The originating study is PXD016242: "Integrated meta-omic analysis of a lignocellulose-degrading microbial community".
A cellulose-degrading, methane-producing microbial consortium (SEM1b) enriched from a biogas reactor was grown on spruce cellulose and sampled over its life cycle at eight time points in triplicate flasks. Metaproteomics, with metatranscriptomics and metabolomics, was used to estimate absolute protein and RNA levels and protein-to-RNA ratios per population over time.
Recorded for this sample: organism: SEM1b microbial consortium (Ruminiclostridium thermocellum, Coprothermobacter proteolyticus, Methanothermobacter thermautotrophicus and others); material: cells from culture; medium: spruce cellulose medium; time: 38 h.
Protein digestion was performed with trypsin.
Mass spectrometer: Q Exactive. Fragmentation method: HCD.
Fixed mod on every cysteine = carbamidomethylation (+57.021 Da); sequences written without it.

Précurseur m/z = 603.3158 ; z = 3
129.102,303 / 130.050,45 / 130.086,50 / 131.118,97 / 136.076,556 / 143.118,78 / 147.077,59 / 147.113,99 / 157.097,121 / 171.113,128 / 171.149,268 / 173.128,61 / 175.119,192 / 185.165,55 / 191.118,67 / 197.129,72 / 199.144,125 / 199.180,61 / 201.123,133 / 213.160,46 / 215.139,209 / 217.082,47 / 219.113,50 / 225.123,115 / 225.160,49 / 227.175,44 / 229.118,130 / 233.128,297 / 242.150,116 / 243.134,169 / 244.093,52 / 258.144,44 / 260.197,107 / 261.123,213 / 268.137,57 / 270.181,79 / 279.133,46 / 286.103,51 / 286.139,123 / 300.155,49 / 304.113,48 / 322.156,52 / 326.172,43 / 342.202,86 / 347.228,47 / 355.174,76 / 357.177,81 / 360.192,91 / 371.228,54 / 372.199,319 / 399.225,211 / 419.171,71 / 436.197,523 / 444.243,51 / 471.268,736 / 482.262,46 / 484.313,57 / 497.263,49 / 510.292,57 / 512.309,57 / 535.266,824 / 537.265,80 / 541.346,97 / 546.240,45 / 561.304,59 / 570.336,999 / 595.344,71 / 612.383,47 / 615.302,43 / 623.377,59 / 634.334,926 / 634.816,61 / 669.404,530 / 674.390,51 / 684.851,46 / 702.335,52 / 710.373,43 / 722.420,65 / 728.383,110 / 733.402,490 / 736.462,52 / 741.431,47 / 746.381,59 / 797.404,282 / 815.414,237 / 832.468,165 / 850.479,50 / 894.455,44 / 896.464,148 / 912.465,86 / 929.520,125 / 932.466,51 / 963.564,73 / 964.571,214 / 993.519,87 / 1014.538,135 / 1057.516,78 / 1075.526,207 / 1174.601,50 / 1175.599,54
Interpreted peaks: 175.119 y1 +R | 322.156 y2 +M[Oxidation] | 436.197 y3 +N | 535.266 y4 +V | 268.137 y4^2 | 634.334 y5 +V | 733.402 y6 +V | 896.464 y7 +Y | 993.519 y8 +P | 497.263 y8^2 | 171.113 b2 +IG | 270.181 b3 +V | 399.225 b4 +E | 512.309 b5 +L | 728.383 b7 +TD | 815.414 b8 +S | 912.465 b9 +P | 1075.526 b10 +Y | 1174.601 b11 +V | 372.199 y3-64 | 419.171 y3-17 | 471.268 y4-64 | 570.336 y5-64 | 669.404 y6-64 | 832.468 y7-64 | 929.520 y8-64 | 595.344 b6-18 | 710.373 b7-18 | 797.404 b8-18 | 894.455 b9-18 | 1057.516 b10-18 | 143.118 a2 | 371.228 a4 | 484.313 a5 | 286.103 int(TDS-18) | 286.139 int(GVE) | 304.113 int(TDS) | 342.202 int(VEL) | 360.192 int(PYV) | 136.076 immonium Y | 1175.599 b11 13C
Best match: IGVELTDSPYVVVNM[Oxidation]R
Probability correct: 0.99
Chemical formula: C79H130N20O26S | Monoisotopic mass: 1806.9186 Da | Precursor mass error: +3.9 ppm | Share of listed intensity explained: 64% | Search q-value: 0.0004 | From protein: Phosphoenolpyruvate carboxykinase [GTP] (pckG, A3DJE3) | Taxon: Acetivibrio thermocellus | Measured neutral mass: 1806.926 Da | Order not fixed by the main ion series: I1-G2, T6-D7